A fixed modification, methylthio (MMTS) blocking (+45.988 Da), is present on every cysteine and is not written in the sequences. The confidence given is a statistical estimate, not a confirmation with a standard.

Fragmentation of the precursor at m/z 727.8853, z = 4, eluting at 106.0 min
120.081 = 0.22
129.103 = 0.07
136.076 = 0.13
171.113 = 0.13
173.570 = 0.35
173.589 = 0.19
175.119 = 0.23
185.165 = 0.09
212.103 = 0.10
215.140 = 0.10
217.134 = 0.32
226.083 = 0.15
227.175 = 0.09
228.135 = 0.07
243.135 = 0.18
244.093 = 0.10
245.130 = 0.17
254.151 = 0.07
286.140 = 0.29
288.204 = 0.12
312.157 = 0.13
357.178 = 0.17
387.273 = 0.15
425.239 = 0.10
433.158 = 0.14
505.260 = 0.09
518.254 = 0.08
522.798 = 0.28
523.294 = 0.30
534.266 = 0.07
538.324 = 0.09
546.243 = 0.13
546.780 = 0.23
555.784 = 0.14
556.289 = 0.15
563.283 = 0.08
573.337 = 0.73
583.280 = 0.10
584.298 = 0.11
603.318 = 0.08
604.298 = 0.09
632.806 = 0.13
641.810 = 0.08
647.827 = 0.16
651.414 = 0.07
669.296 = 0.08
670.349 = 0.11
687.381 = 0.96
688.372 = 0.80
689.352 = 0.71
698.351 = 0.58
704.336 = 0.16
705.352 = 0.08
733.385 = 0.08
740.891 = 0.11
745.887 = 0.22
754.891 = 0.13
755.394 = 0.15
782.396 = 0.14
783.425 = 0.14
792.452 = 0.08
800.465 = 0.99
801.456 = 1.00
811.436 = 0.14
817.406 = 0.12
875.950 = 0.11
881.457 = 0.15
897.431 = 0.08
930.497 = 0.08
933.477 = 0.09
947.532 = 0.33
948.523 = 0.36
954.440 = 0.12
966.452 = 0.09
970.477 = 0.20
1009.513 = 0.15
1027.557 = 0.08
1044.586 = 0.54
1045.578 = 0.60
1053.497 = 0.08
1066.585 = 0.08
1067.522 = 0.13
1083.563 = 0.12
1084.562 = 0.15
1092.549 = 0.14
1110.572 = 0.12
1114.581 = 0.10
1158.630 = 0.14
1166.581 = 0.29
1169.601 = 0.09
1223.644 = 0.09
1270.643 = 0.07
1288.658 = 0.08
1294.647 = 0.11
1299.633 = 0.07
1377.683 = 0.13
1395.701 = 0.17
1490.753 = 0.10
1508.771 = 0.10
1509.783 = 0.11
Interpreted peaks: 120.081 immonium F, 136.076 immonium Y, 171.113 b2, 175.119 y1, 212.103 int NP, 215.140 int TI, 217.134 int PF-28, 226.083 int EN-18, 227.175 int II, 228.135 int VQ, 243.135 int IE, 244.093 int EN, 245.130 int PF, 286.140 b3, 288.204 y2, 357.178 int IEN, 387.273 y3, 522.798 y9^2, 534.266 b10^2, 573.337 y5, 647.827 b12^2, 669.296 int PAEYAH, 670.349 y6-17, 687.381 y6, 689.352 b13-18^2, 698.351 b13^2, 745.887 b14-18^2, 754.891 b14^2, 755.394 b14^2 isotope, 800.465 y7, 811.436 b15^2, 875.950 b16^2, 947.532 y8, 954.440 b9, 1027.557 y9-17, 1044.586 y9, 1067.522 b10, 1158.630 y10, 1166.581 b11, 1270.643 y11-17, 1294.647 b12, 1377.683 b13-18, 1395.701 b13, 1508.771 b14, 1509.783 b14 isotope
Suggested sequence: LGDPAEYAHLVQTIIENPFLNGEVIR
Certainty: 99%
Alternative assignments: -
Modified residues: none
Theoretical neutral mass: 2907.5131 Da
Precursor error: -0.3 ppm
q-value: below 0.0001
Protein match: 3-hydroxyacyl-CoA dehydrogenase type-2 (Hsd17b10, O08756)
Location: 227-252
Taxon: Mus musculus
Precursor neutral mass: 2907.512 Da
Residues whose order the peaks leave open: L1-G2, P4-H9, G22-E23

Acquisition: The origin of the sample is Mus musculus. The sample: material: lacrimal gland; strain: BALB/c; health: healthy control; time: 38 weeks of age; extract: urea lysate, S-Trap tryptic digest. The proteins had been digested by trypsin. Peptides were fragmented with HCD and the spectra were recorded on Orbitrap Fusion ETD.